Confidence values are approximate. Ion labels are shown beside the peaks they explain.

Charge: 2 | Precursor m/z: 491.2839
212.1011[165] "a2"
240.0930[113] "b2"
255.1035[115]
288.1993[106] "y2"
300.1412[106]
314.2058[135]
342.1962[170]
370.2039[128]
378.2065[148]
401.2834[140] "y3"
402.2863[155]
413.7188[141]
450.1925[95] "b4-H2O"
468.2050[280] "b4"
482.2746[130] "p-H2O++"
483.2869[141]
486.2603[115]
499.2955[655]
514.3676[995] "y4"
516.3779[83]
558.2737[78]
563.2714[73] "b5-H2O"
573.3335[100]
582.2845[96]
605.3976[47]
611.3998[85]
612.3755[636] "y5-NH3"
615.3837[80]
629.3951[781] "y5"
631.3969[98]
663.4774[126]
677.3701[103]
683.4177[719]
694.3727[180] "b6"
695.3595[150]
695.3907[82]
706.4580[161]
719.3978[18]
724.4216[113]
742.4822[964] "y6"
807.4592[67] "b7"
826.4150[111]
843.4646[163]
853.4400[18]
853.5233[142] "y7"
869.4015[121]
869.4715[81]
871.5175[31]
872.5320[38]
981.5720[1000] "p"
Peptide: QE[-18.0106]LDLLLR
Confidence in the match: low
Alternatives: QE[-18.0106]LDLILR - low
Mass alone cannot separate the I and L versions.

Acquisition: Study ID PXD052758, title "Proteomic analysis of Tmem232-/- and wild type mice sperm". The sample originates from Mus musculus. Recorded for this sample: material: sperm from caudal epididymis; time: 8 weeks old; multiplexed genotypes: Tmem232 knockout and wild type. Digestion of the proteins employed trypsin. The spectra were recorded on timsTOF Pro. Fragment m/z values are singly charged equivalents where a charge could be assigned, and as recorded otherwise.